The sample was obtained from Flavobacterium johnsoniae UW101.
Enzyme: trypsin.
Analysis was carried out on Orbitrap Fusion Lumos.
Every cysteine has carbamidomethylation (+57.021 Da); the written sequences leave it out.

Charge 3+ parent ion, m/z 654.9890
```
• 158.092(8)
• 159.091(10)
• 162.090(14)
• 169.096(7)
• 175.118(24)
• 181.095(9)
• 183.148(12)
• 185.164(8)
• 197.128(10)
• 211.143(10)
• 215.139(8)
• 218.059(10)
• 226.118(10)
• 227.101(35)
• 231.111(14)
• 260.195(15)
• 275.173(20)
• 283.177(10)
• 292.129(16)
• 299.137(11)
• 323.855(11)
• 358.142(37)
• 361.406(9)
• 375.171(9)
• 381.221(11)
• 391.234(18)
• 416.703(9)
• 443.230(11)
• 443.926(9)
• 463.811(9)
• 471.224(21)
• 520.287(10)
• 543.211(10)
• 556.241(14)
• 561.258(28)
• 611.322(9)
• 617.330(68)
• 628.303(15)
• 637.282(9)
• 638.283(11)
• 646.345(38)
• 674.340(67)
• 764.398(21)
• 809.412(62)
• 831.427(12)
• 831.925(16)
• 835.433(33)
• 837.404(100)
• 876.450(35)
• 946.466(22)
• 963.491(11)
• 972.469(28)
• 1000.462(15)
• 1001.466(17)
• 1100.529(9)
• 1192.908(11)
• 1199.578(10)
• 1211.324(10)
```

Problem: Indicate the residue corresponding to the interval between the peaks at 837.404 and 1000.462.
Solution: gap=163.058; residue=tyrosine (Y); residue mass=163.063

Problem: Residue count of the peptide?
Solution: The peptide is 15 residues long.

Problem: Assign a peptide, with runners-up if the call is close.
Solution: RPCFIYYQAFPEMIK
Chance of being right: 99%

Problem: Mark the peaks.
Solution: b6 837.404 | y5 617.330 | b5 674.340 | a6 809.412 | a5 646.345 | internal PEM 358.142 | y7 835.433 | b4 561.258 | a7 972.469 | y8-NH3 946.466 | internal PEMI 471.224 | y6 764.398 | y3 391.234 | b7 13C 1001.466 | y2 260.195 | b7 1000.462 | y8 963.491

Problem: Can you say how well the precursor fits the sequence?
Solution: The calculated value is m/z 654.9917, and the resulting error is -4.1 ppm.

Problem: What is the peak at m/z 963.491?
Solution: For m/z 963.491, the assignment is y8: the last 8 residues (QAFPEMIK), charge 1+.

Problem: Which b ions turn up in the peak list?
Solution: b4, b5, b6 and b7.

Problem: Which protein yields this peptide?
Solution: NADH-quinone oxidoreductase subunit D (nuoD, A5FKI7), residues 375 to 389.